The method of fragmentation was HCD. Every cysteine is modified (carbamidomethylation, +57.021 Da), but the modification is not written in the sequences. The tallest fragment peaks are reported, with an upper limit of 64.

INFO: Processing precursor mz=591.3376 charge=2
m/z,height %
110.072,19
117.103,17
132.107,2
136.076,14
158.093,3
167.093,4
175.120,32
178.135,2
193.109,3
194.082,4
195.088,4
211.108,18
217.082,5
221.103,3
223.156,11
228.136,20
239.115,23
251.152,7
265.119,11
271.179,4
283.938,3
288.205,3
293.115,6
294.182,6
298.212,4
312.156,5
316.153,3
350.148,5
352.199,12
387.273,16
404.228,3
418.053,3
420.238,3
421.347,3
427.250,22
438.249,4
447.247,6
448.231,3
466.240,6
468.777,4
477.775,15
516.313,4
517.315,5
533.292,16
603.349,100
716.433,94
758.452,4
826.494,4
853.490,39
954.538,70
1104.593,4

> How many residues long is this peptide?
It has 10 residues.

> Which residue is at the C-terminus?
Arginine (R).

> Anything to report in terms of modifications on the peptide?
No, none to report.

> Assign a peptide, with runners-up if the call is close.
{"VQTHISEVIR": "99%"}

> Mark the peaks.
imm H at 110.07 | y1-NH3 at 158.09 | y1 at 175.12 | b2-NH3 at 211.11 | internal-SE at 217.08 | internal-TH-H2O at 221.10 | internal-HI-CO at 223.16 | b2 at 228.14 | internal-TH at 239.12 | internal-HI at 251.15 | y2-NH3 at 271.18 | y2 at 288.21 | b3-NH3 at 312.16 | internal-SEV at 316.15 | internal-THI at 352.20 | y3 at 387.27 | y7++ at 427.25 | a4 at 438.25 | b4-H2O at 448.23 | b4 at 466.24 | y8++ at 477.78 | y4 at 516.31 | y9-NH3++ at 533.29 | y5 at 603.35 | y6 at 716.43 | y7 at 853.49 | y8 at 954.54

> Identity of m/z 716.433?
m/z 716.433 represents y6, namely the last 6 residues (ISEVIR), charge 1+.

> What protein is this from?
Serine/threonine-protein phosphatase 6 regulatory subunit 2 (PPP6R2, O75170), residues 496 to 505.

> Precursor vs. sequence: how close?
The m/z calculates to 591.3355, so the error is +3.6 ppm.

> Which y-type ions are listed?
y1, y2, y3, y4, y5, y6, y7 and y8.